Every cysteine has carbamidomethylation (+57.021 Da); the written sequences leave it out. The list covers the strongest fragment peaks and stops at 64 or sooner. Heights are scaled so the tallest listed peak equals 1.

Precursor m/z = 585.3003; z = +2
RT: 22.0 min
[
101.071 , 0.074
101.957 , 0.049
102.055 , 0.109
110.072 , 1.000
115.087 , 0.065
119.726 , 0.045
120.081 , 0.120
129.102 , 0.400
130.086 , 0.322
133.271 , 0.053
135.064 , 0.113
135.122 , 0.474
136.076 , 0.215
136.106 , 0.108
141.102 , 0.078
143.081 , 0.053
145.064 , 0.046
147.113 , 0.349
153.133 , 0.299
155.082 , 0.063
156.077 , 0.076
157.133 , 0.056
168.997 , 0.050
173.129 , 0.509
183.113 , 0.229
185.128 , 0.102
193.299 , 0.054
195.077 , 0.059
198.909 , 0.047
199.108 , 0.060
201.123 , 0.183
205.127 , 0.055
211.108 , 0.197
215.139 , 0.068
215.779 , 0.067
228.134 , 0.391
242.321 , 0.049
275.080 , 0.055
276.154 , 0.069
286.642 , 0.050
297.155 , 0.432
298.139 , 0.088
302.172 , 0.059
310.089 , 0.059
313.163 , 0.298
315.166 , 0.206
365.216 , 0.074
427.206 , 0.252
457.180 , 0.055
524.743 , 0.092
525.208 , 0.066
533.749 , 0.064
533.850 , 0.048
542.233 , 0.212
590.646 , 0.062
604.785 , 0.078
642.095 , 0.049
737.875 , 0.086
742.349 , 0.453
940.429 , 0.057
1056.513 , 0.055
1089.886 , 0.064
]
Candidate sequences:
  INSITVDNCK[Label:13C(6)]	0.99
Modifications: a heavy SILAC label on K10
Formula: C41[13C]6H82N14O18S
Theoretical neutral mass: 1168.5854 Da
Share of listed intensity explained: 38%
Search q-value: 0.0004
Species: Mus musculus
Observed mass: 1168.586 Da
Residues the ladder does not order: T5-V6
Assignments:
135.122	y1-H2O
136.106	y1-NH3
153.133	y1
211.108	b2-NH3
228.134	b2
297.155	b3-H2O
298.139	b3-NH3
302.172	internal SIT
313.163	y2
315.166	b3
427.206	y3
525.208	y4-NH3
542.233	y4
742.349	y6
1056.513	y9

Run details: In terms of species, the sample is from Mus musculus. The sample: treatment: germ-free. Protease used: trypsin. Ion dissociation was performed by HCD.